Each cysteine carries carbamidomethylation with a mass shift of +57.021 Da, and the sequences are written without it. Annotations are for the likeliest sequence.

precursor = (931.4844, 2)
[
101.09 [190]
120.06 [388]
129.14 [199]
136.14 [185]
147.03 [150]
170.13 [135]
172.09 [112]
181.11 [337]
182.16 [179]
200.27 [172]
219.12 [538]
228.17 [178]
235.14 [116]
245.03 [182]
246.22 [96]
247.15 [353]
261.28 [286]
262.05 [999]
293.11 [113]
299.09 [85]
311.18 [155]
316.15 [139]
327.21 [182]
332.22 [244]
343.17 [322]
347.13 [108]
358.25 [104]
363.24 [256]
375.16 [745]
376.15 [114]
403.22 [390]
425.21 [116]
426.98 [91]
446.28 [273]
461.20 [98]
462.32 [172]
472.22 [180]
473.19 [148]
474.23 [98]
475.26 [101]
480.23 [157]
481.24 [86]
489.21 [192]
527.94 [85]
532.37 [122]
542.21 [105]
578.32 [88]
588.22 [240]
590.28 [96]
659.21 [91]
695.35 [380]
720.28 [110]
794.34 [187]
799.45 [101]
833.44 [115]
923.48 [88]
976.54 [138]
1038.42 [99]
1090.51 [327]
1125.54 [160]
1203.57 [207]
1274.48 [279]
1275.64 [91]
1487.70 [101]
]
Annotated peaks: 129.14 y1-H2O | 147.03 y1 | 228.17 y2-H2O | 245.03 b2-NH3 | 262.05 b2 | 343.17 y3 | 347.13 a3 | 375.16 b3 | 376.15 b3 isotope | 461.20 a4 | 462.32 y4-H2O | 472.22 b4-NH3 | 480.23 y4 | 489.21 b4 | 588.22 b5 | 590.28 y5-H2O | 659.21 b6 | 976.54 y9 | 1090.51 y10 | 1203.57 y11 | 1487.70 y14
Possible identities: {"NM(+15.99)INVALNN(-17.03)GTLQHPVK": "about even", "NM(+15.99)INVALN(-17.03)NGTLQHPVK": "less likely", "NM(+15.99)INVALNNGTLQ(-17.03)HPVK": "less likely"}

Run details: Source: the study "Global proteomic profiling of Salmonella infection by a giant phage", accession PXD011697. Derived from Salmonella phage SPN3US. The protease used was trypsin. Instrument = Orbitrap Fusion Lumos. The fragment scans are low resolution (about ±0.5 m/z).